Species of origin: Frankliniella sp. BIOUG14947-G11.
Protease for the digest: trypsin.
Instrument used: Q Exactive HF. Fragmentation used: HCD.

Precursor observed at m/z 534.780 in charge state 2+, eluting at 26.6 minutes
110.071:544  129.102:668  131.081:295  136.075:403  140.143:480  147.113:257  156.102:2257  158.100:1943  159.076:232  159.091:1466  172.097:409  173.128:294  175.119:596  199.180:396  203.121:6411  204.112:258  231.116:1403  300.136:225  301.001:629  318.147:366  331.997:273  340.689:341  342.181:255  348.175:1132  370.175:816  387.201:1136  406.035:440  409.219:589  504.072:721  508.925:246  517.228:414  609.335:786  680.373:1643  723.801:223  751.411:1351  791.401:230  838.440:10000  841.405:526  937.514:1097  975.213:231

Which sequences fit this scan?
MVSAAK(lac)YAR 90%

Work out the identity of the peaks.
175.12 y(1); 409.22 y(3); 609.34 y(4); 680.37 y(5); 340.69 y(5) 2+; 751.41 y(6); 838.44 y(7); 937.51 y(8); 231.12 b(2); 318.15 b(3); 300.14 b(3)-H2O; 203.12 a(2); 131.08 int(SA-CO); 159.08 int(SA); 136.08 imm Y